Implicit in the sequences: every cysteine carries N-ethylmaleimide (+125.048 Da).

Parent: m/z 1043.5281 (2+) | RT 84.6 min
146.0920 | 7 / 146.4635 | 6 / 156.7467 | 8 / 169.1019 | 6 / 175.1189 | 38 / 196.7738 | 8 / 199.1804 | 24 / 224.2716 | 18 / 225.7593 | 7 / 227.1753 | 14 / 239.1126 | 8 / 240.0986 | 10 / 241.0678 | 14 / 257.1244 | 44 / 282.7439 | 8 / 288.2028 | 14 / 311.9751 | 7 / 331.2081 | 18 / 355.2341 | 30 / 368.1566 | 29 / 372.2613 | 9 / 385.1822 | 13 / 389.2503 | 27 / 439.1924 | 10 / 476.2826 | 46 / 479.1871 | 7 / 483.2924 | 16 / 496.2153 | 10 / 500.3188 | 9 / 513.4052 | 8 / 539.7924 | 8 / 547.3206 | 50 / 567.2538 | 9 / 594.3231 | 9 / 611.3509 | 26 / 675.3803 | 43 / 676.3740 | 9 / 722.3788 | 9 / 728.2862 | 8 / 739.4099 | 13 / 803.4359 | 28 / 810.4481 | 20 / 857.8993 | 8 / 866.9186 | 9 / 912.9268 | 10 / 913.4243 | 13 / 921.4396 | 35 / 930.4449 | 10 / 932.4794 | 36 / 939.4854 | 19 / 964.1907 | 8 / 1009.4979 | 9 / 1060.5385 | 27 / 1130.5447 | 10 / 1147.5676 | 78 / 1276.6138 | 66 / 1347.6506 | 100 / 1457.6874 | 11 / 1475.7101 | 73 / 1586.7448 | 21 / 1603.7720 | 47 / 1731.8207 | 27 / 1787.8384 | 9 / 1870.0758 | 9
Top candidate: LLQQQQAESQEQQASTLR (99%)
Elemental formula: C85H144N28O33
Calculated mass: 2085.0451 Da
Error: -1.6 ppm
Intensity explained: 78%
Bonds covered: 16 of 17
Source protein: Golgi microtubule-associated protein, isoform D (Gmap, A0A4D6K5M0)
Location: 1000-1017
Marked peaks: 175.1189 -> y1 | 199.1804 -> a2 | 227.1753 -> b2 | 257.1244 -> int QQ | 288.2028 -> y2 | 355.2341 -> b3 | 385.1822 -> int QQQ | 389.2503 -> y3 | 476.2826 -> y4 | 483.2924 -> b4 | 547.3206 -> y5 | 594.3231 -> b5-NH3 | 611.3509 -> b5 | 675.3803 -> y6 | 722.3788 -> b6-NH3 | 739.4099 -> b6 | 803.4359 -> y7 | 810.4481 -> b7 | 857.8993 -> y15-NH3++ | 921.4396 -> y16-H2O++ | 930.4449 -> y16++ | 932.4794 -> y8 | 939.4854 -> b8 | 1009.4979 -> b9-NH3 | 1060.5385 -> y9 | 1130.5447 -> y10-NH3 | 1147.5676 -> y10 | 1276.6138 -> y11 | 1347.6506 -> y12 | 1457.6874 -> y13-H2O | 1475.7101 -> y13 | 1586.7448 -> y14-NH3 | 1603.7720 -> y14 | 1731.8207 -> y15

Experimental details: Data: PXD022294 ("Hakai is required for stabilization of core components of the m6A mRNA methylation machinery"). The sample material stems from Drosophila melanogaster. The sample: strain: S2R+; material: cells; genotype: control knockdown (lacZ dsRNA). The digesting enzyme was trypsin. Data were collected with HCD fragmentation on Q Exactive Plus.